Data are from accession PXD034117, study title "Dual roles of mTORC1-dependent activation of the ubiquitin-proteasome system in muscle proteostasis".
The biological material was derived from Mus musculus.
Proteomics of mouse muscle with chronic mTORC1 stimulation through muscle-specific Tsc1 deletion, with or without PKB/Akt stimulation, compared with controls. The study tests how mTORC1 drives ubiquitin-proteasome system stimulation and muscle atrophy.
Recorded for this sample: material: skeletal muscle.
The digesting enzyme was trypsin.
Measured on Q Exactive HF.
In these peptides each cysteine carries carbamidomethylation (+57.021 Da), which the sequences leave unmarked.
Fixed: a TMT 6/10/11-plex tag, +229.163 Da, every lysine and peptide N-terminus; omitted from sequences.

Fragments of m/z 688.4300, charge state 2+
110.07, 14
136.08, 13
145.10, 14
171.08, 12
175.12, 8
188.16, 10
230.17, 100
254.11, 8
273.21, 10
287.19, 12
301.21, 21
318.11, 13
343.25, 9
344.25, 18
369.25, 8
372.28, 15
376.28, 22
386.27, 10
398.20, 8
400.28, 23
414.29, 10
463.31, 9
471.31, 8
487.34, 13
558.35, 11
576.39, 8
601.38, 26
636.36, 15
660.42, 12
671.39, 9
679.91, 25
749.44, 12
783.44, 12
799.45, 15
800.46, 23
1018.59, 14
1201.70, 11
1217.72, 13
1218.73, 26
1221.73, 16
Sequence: RVWELSK
Confidence in the match: 95%
Next best: none
Modifications: only the fixed ones
Molecular formula: C58[13C]8H108N14[15N]2O15
Monoisotopic mass: 1374.8389 Da
Intensity explained: 33%
Order not shown by the fragments: V2-E4
Peak identities:
y1 376.28
y2 463.31
y3 576.39
b1 386.27
b4 800.46
b4-NH3 783.44
p-NH3++ 679.91
tag ion 230.17